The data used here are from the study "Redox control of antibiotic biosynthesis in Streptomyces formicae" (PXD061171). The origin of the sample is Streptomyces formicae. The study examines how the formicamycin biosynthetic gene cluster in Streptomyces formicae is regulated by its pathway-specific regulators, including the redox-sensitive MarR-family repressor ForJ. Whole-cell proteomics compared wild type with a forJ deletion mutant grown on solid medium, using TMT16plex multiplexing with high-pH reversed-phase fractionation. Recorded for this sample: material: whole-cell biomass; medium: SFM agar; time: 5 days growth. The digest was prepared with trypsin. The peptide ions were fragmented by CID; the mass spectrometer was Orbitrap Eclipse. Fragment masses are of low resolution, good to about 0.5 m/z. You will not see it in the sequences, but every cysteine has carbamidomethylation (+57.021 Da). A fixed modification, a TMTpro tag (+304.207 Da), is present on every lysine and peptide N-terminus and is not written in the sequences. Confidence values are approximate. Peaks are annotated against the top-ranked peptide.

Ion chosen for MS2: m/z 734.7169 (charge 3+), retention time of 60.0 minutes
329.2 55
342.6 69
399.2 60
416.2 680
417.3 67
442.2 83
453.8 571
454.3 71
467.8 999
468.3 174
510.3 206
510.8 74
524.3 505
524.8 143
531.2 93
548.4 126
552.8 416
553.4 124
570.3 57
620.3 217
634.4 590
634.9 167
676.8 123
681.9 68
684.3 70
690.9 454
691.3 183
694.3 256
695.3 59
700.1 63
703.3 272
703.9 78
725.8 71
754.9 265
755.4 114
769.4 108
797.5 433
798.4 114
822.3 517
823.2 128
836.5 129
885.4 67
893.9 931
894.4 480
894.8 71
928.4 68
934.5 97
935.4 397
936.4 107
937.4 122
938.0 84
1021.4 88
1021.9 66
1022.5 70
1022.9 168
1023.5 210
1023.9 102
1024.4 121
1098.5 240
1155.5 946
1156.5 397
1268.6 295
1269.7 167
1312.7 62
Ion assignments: 329.2 y3+ | 416.2 y4+ | 531.2 y5+ | 694.3 y6+ | 822.3 y7+ | 935.4 y8+ | 468.3 y8++ | 1098.5 y9+ | 1155.5 y10+ | 1268.6 y11+ | 703.3 y12++ | 442.2 b1+ | 570.3 b2+ | 684.3 b4+ | 342.6 b4++ | 797.5 b5+ | 934.5 b6+ | 467.8 b6++ | 524.3 b7++ | 552.8 b8++ | 634.4 b9++ | 690.9 b10++ | 754.9 b11++ | 836.5 b12++ | 893.9 b13++ | 937.4 b14++ | 676.8 b16+++ | 681.9 b10-H2O++ | 928.4 b14-H2O++ | 769.4 a5+ | 417.3 y4+ iso1 | 695.3 y6+ iso1 | 798.4 b5+ iso1 | 823.2 y7+ iso1 | 936.4 y8+ iso1 | 1156.5 y10+ iso1 | 1269.7 y11+ iso1
Likeliest peptide: HQGGLHLGYIQYDSPGR
Confidence in the match: 99%
Competing matches: none found
Mods: only the fixed ones
Monoisotopic mass: 2201.1302 Da
Matched intensity: 73%
Bonds covered: 14 of 16
Species: Streptomyces formicae
Precursor neutral mass: 2201.129 Da
Stretches of unproven order: P15-G16